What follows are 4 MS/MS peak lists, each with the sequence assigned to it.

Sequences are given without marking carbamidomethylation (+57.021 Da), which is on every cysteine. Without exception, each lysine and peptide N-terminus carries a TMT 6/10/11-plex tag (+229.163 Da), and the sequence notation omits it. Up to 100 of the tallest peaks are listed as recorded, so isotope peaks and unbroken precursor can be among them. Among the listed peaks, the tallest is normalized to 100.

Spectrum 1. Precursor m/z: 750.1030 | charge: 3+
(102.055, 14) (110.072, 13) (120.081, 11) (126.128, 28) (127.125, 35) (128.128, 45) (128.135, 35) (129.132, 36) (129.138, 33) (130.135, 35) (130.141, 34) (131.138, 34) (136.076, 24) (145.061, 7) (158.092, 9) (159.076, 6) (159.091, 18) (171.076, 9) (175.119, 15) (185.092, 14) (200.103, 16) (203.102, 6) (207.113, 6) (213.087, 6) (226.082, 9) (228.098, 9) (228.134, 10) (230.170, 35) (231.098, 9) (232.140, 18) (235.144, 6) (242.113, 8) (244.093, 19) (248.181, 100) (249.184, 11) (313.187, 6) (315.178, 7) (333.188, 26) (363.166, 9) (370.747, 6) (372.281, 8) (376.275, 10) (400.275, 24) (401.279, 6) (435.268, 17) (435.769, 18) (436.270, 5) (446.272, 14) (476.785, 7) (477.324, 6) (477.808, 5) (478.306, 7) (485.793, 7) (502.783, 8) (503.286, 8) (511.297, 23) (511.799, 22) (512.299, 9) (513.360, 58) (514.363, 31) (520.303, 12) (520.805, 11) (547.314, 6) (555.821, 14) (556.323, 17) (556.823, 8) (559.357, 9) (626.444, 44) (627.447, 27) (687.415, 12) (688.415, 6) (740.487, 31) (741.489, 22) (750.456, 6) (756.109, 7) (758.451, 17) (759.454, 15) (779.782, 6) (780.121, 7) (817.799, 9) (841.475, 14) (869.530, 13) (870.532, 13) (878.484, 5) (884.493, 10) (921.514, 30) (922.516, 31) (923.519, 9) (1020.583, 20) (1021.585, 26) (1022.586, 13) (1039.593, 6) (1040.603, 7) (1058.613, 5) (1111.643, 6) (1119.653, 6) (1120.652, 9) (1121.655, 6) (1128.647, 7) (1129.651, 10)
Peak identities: 175.119 y(1) +R | 232.140 y(2) +G | 333.188 y(3) +T | 446.272 y(4) +L | 559.357 y(5) +L | 687.415 y(6) +Q | 758.451 y(7) +A | 921.514 y(8) +Y | 1020.583 y(9) +V | 1119.653 y(10) +V | 400.275 b(2) +GI | 513.360 b(3) +I | 626.444 b(4) +I | 740.487 b(5) +N | 869.530 b(6) +E | 1128.647 b(9) +TSA | 158.092 y(1)-NH3 | 315.178 y(3)-H2O | 1039.593 b(8)-H2O | 372.281 a(2) | 313.187 AQL internal | 363.166 YAQ internal | 102.055 imm. E | 136.076 imm. Y | 230.170 tag ion | 126.128 reporter ion | 127.125 reporter ion | 128.128 reporter ion | 128.135 reporter ion | 129.132 reporter ion | 129.138 reporter ion | 130.135 reporter ion | 130.141 reporter ion | 131.138 reporter ion | 401.279 b(2) iso1 | 514.363 b(3) iso1 | 627.447 b(4) iso1 | 688.415 y(6) iso1 | 741.489 b(5) iso1 | 759.454 y(7) iso1 | 870.532 b(6) iso1 | 922.516 y(8) iso1 | 923.519 y(8) iso2 | 1021.585 y(9) iso1 | 1022.586 y(9) iso2 | 1040.603 b(8)-H2O iso1 | 1120.652 y(10) iso1 | 1121.655 y(10) iso2 | 1129.651 b(9) iso1
Best match: GIIINETSAVVYAQLLTGR as its M+1 isotope, probability 0.99
Theoretical neutral mass: 2246.2837 Da
Protein match: 5'-3' exoribonuclease 1 (Xrn1, P97789)
Species: Mus musculus

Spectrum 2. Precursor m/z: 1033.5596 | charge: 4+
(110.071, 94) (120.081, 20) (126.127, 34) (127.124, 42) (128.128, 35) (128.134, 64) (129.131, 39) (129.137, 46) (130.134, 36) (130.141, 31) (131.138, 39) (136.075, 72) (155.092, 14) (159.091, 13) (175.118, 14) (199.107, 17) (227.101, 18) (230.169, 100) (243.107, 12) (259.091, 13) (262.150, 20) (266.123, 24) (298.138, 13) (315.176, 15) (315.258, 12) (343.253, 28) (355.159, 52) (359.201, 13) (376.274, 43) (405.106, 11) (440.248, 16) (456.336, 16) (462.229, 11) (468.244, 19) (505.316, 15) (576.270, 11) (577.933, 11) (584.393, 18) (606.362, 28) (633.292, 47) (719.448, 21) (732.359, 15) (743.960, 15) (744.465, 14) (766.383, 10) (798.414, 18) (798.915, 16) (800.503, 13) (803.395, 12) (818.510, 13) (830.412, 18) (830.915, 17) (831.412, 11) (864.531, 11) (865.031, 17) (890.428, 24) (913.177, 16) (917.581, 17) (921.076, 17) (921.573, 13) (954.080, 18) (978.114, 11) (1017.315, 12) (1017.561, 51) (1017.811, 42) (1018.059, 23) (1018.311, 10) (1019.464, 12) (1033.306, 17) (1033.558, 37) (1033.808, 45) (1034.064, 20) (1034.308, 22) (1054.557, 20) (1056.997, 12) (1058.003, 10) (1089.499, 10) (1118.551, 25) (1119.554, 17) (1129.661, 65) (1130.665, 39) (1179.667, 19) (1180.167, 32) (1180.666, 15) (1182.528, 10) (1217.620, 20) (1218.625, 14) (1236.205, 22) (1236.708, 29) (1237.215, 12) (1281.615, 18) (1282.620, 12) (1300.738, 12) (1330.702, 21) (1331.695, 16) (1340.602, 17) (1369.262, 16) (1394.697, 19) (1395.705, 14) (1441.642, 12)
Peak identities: 376.274 y(1) +K | 505.316 y(2) +E | 606.362 y(3) +T | 719.448 y(4) +I | 818.510 y(5) +V | 917.581 y(6) +V | 1129.661 y(8) +PD | 743.960 y(9) 2+ +K | 800.503 y(10) 2+ +L | 864.531 y(11) 2+ +Q | 921.076 y(12) 2+ +I | 1179.667 y(16) 2+ | 1236.205 y(17) 2+ +L | 343.253 b(1) +I | 456.336 b(2) +L | 584.393 b(3) +Q | 1118.551 b(7) | 1281.615 b(8) +Y | 1394.697 b(9) +I | 766.383 b(10) 2+ +H | 830.412 b(11) 2+ +Q | 1054.557 b(7)-CH4SO | 1217.620 b(8)-CH4SO | 1330.702 b(9)-CH4SO | 315.258 a(1) | 1017.315 precursor-CH4SO 4+ | 1033.306 precursor 4+ | 405.106 CED internal | 110.071 imm. H | 136.075 imm. Y | 230.169 tag ion | 126.127 reporter ion | 127.124 reporter ion | 128.128 reporter ion | 128.134 reporter ion | 129.131 reporter ion | 129.137 reporter ion | 130.134 reporter ion | 130.141 reporter ion | 131.138 reporter ion | 744.465 y(9) 2+ iso1 | 830.915 b(11) 2+ iso1 | 831.412 b(11) 2+ iso2 | 865.031 y(11) 2+ iso1 | 921.573 y(12) 2+ iso1 | 1017.561 precursor-CH4SO 4+ iso1 | 1017.811 precursor-CH4SO 4+ iso2 | 1018.059 precursor-CH4SO 4+ iso3 | 1033.558 precursor 4+ iso1 | 1033.808 precursor 4+ iso2 | 1034.064 precursor 4+ iso3 | 1119.554 b(7) iso1 | 1130.665 y(8) iso1 | 1180.167 y(16) 2+ iso1 | 1180.666 y(16) 2+ iso2 | 1218.625 b(8)-CH4SO iso1 | 1236.708 y(17) 2+ iso1 | 1237.215 y(17) 2+ iso2 | 1282.620 b(8) iso1 | 1331.695 b(9)-CH4SO iso1 | 1395.705 b(9) iso1
Best match: ILQM[Oxidation]EEEYIHQLCEDIIQLKPDVVITEK as its M+1 isotope, probability 0.99
Theoretical neutral mass: 4129.2299 Da
Protein match: T-complex protein 1 subunit gamma (Cct3, P80318)
Species: Mus musculus

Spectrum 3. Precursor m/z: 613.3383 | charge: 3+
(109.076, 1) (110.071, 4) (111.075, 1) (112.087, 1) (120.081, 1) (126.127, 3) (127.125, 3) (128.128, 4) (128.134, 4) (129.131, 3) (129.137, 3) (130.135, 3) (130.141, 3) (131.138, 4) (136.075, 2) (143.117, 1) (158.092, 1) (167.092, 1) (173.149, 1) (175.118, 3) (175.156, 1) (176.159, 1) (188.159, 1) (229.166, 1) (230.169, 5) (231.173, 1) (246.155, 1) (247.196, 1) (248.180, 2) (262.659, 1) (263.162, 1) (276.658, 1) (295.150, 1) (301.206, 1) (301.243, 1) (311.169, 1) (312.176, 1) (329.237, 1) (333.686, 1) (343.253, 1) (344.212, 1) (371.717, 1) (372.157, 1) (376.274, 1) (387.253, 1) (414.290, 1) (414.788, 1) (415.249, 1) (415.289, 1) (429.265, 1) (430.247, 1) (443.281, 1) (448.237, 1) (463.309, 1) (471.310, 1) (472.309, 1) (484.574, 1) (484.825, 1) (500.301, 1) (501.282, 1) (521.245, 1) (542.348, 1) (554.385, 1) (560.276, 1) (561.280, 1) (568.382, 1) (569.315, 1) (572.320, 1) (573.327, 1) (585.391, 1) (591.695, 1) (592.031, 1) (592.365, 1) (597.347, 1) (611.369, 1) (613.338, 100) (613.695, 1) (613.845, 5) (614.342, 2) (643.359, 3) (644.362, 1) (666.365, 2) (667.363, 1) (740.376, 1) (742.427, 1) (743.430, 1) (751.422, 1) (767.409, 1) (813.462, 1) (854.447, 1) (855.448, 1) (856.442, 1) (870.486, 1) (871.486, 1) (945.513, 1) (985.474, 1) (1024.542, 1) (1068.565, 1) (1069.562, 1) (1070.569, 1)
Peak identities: 175.118 y(1) +R | 312.176 y(2) +H | 569.315 y(5) +GSL | 666.365 y(6) +P | 333.686 y(6) 2+ | 767.409 y(7) +T | 854.447 y(8) +S | 1024.542 y(10) +GL | 301.206 b(1) +A | 430.247 b(2) +E | 501.282 b(3) +A | 572.320 b(4) +A | 643.359 b(5) +A | 742.427 b(6) +V | 813.462 b(7) +A | 870.486 b(8) +G | 158.092 y(1)-NH3 | 295.150 y(2)-NH3 | 110.071 imm. H | 112.087 imm. R-NH3 | 230.169 tag ion | 126.127 reporter ion | 127.125 reporter ion | 128.128 reporter ion | 128.134 reporter ion | 129.131 reporter ion | 129.137 reporter ion | 130.135 reporter ion | 130.141 reporter ion | 131.138 reporter ion | 111.075 imm. H iso1 | 231.173 tag ion iso1 | 573.327 b(4) iso1 | 644.362 b(5) iso1 | 667.363 y(6) iso1 | 743.430 b(6) iso1 | 855.448 y(8) iso1 | 871.486 b(8) iso1
Best match: AEAAAVAGLSTPGSLHR as its M+1 isotope, probability 0.99
Theoretical neutral mass: 1836.0057 Da
Protein match: Arf-GAP with GTPase, ANK repeat and PH domain-containing protein 2 (Agap2, Q3UHD9)
Species: Mus musculus

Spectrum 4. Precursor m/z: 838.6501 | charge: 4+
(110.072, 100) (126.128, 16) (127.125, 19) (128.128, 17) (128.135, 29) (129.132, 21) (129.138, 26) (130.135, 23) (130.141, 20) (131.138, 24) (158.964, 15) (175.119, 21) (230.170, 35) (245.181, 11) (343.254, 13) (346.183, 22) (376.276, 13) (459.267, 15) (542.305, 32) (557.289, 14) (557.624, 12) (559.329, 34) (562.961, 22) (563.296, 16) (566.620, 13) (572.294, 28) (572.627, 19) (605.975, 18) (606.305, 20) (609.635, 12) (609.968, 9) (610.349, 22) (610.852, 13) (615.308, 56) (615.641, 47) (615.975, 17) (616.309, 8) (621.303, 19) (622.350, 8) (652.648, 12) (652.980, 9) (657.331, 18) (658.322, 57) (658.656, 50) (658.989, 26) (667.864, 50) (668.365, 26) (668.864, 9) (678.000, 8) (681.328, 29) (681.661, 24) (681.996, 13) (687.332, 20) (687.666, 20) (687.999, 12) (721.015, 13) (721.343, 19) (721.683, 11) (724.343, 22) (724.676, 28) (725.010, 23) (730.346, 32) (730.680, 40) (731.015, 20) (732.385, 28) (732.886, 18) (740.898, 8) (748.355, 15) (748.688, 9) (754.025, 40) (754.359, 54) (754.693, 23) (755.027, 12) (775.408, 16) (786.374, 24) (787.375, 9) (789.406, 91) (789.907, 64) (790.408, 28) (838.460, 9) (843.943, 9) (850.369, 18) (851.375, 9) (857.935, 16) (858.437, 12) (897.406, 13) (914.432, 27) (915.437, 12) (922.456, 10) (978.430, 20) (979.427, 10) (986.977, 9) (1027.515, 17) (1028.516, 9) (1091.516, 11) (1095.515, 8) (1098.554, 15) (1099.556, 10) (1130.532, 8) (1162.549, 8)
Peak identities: 175.119 y(1) +R | 346.183 y(3) +GN | 459.267 y(4) +L | 850.369 y(7) +EDM[Oxidation] | 978.430 y(8) +Q | 1091.516 y(9) +L | 1162.549 y(10) +A | 343.254 b(1) +L | 559.329 b(3) +TD | 610.349 b(7) 2+ | 667.864 b(8) 2+ +D | 732.385 b(9) 2+ +E | 789.406 b(10) 2+ +N | 857.935 b(11) 2+ +H | 572.294 b(11) 3+ | 922.456 b(12) 2+ +E | 615.308 b(12) 3+ | 986.977 b(13) 2+ +E | 658.322 b(13) 3+ | 687.332 b(14) 3+ +S | 730.346 b(15) 3+ +E | 1130.532 b(16) 2+ +A | 754.025 b(16) 3+ | 542.305 y(5)-CH4SO | 657.331 y(6)-CH4SO | 786.374 y(7)-CH4SO | 914.432 y(8)-CH4SO | 1027.515 y(9)-CH4SO | 1098.554 y(10)-CH4SO | 110.072 imm. H | 230.170 tag ion | 126.128 reporter ion | 127.125 reporter ion | 128.128 reporter ion | 128.135 reporter ion | 129.132 reporter ion | 129.138 reporter ion | 130.135 reporter ion | 130.141 reporter ion | 131.138 reporter ion | 572.627 b(11) 3+ iso1 | 610.852 b(7) 2+ iso1 | 615.641 b(12) 3+ iso1 | 615.975 b(12) 3+ iso2 | 616.309 b(12) 3+ iso3 | 658.656 b(13) 3+ iso1 | 658.989 b(13) 3+ iso2 | 668.365 b(8) 2+ iso1 | 668.864 b(8) 2+ iso2 | 687.666 b(14) 3+ iso1 | 687.999 b(14) 3+ iso2 | 730.680 b(15) 3+ iso1 | 731.015 b(15) 3+ iso2 | 732.886 b(9) 2+ iso1 | 754.359 b(16) 3+ iso1 | 754.693 b(16) 3+ iso2 | 755.027 b(16) 3+ iso3 | 787.375 y(7)-CH4SO iso1 | 789.907 b(10) 2+ iso1 | 790.408 b(10) 2+ iso2 | 851.375 y(7) iso1 | 858.437 b(11) 2+ iso1 | 915.437 y(8)-CH4SO iso1 | 979.427 y(8) iso1 | 1028.516 y(9)-CH4SO iso1 | 1099.556 y(10)-CH4SO iso1
Best match: LTDTSKDDENHEESEALQEDM[Oxidation]LGNR as its M+1 isotope, probability 0.99
Theoretical neutral mass: 3349.5622 Da
Protein match: Cell division cycle and apoptosis regulator protein 1 (Ccar1, Q8CH18)
Species: Mus musculus

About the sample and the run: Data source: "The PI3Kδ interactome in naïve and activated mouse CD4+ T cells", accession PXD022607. Biological source: Mus musculus. Affinity purification of biotin-tagged PI3K p110δ from primary mouse CD4+ T cells, compared with control purifications from BirA-only mice, identifies the p110δ interactome. Purifications from unstimulated and TCR-stimulated cells were compared, and the interactome of naïve CD4+ T cells was compared with that of IL-2-expanded T cell blasts. Three independent experiments were TMT10plex-labelled and pooled. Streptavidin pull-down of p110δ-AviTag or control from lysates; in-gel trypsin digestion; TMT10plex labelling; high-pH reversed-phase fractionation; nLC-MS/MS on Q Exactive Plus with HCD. The sample: material: CD4+ T cell blasts; extract: streptavidin affinity purification; mixed: p110δ-AviTag vs control pull-down, unstimulated vs TCR-stimulated. Enzyme used for proteolysis: trypsin. Fragmentation by HCD; spectra measured on Q Exactive Plus.